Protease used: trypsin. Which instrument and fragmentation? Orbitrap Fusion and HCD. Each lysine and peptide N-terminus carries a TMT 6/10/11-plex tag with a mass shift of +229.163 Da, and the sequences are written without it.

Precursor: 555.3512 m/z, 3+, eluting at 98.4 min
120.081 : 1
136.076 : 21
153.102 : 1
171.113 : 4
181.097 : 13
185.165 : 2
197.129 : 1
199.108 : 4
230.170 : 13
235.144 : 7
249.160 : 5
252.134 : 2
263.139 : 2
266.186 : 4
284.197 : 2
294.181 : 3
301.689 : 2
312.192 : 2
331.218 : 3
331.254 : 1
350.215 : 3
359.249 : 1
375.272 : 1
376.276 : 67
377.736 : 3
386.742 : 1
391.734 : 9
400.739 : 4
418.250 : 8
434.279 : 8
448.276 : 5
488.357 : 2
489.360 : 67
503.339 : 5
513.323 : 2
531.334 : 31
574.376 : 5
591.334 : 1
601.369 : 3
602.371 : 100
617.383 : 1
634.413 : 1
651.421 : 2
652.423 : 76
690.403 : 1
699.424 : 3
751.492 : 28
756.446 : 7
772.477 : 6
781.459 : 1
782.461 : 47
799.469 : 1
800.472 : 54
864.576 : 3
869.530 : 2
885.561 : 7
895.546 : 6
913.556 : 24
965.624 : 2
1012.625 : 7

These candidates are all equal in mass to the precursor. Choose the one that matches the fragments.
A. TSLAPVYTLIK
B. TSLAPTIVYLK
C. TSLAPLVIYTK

Option B, TSLAPTIVYLK.

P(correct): 99%
Fragment annotation:
Imm-Y: 136.076
internal PT-CO: 171.113
internal PT-H2O: 181.097
internal PT: 199.108
whole tag: 230.170
internal VY-CO: 235.144
internal VY: 263.139
internal PTI-H2O: 294.181
internal PTI: 312.192
b1: 331.218
y1-NH3: 359.249
y1: 376.276
b2: 418.250
y2: 489.360
a3: 503.339
b3-H2O: 513.323
b3: 531.334
a4: 574.376
b4: 602.371
y3-H2O: 634.413
y3: 652.423
b5: 699.424
y4: 751.492
a6: 772.477
b6-H2O: 782.461
b6: 800.472
y5: 864.576
a7: 885.561
b7-H2O: 895.546
b7: 913.556
y6: 965.624
b8: 1012.625